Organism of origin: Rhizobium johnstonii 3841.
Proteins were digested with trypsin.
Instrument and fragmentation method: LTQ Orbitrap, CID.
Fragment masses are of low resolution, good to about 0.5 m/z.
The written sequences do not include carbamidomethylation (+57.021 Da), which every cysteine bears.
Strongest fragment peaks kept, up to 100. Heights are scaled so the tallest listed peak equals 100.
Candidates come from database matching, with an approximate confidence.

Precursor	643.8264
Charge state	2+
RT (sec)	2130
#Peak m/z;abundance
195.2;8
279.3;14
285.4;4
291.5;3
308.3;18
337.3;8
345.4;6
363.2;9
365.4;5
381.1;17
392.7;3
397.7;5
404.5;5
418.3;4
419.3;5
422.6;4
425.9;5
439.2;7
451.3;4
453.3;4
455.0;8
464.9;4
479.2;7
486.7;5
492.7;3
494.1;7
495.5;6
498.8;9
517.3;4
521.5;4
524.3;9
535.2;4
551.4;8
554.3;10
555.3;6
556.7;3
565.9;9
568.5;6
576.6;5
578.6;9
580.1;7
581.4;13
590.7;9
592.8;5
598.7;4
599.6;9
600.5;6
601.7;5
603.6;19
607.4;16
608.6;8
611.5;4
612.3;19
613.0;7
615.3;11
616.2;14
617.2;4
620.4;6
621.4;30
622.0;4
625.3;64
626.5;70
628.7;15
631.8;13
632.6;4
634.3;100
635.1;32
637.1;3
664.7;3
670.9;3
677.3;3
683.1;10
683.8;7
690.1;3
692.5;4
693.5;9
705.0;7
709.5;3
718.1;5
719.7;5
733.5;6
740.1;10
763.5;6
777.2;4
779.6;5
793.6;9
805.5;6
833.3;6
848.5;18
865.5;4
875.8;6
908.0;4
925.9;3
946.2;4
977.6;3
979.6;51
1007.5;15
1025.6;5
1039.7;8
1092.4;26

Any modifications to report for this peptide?
Negative.

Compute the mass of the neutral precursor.
It is 1285.638 Da, since (m/z − 1.00728) × 2 gives that value.

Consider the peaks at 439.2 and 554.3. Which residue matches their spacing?
Spacing 115.1 -> aspartate (D), residue mass 115.0.

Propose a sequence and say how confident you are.
GHIMDSVEASLK, 0.85 or GHIMDVSEASLK, 0.10

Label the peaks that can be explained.
ion	m/z
y4	418.3
y7	733.5
y8	848.5
y9	979.6
y10	1092.4
b2	195.2
b3	308.3
b4	439.2
b5	554.3